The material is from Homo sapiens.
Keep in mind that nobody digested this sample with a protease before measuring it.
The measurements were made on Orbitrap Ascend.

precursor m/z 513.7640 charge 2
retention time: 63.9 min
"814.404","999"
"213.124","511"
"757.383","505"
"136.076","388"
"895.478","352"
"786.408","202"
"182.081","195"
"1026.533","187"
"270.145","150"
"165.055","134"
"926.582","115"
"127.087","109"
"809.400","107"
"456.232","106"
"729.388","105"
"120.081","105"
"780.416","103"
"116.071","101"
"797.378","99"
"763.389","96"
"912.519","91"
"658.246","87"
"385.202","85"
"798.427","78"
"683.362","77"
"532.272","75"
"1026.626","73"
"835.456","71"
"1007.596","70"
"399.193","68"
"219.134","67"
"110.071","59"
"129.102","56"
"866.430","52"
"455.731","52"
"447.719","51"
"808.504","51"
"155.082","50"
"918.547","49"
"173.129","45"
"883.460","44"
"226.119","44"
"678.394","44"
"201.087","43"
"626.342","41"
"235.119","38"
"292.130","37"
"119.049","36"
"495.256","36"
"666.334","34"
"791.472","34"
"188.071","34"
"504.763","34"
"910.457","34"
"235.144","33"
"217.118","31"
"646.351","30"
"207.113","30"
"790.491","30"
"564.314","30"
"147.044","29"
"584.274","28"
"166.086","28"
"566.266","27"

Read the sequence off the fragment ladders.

A precursor at m/z 513.7640 with charge 2+ means a neutral mass of 1025.513 Da.

Reading from the C-terminal end, the y series starts at water plus a proton (19.018):
y1 116.071: +97.053 = P
y2 213.124: +97.053 = P
y3 270.145: +57.021 = G
y5 495.256: +225.111 = tentatively P + Q, order unknown
y7 798.427: +303.171 = tentatively F + R, order unknown
y8 895.478: +97.051 = P
Gap between the last y ion and the whole peptide (MH+): 131.04 = M

The b ions, taken from the N-terminus, build up from a proton (1.007):
b? 385.202: +384.195 = unidentified residues
b? 532.272: +147.070 = F
b? 757.383: +225.111 = tentatively P + Q, order unknown
b? 814.404: +57.021 = G
The whole peptide (MH+ - H2O) lies 194.11 above the last b ion, matching perhaps P + P

Across the two ladders, b 385.202 to the complement of y 798.427: 156.10 = R

Together the steps give MPRF[225.111]GPP, with each open stretch written as its mass.

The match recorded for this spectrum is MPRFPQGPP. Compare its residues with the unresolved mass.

225.111 Da is PQ, whose residues add up to 225.111.
Calculated mass 1025.512 Da; observed 1025.513 Da.

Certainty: firm, 99%
Fragment matches:
m/z 116.071: y1
m/z 120.081: imm(F)
m/z 127.087: int(GP-CO)
m/z 155.082: int(GP)
m/z 213.124: y2
m/z 226.119: int(PQ)
m/z 270.145: y3
m/z 385.202: b3
m/z 399.193: b7-NH3^2
m/z 447.719: b8-NH3^2
m/z 456.232: b8^2
m/z 495.256: y5
m/z 504.763: precursor-H2O^2
m/z 532.272: b4
m/z 626.342: int(PRFPQ)
m/z 683.362: int(PRFPQG)
m/z 729.388: a6
m/z 757.383: b6
m/z 786.408: a7
m/z 797.378: b7-NH3
m/z 798.427: y7
m/z 814.404: b7
m/z 895.478: y8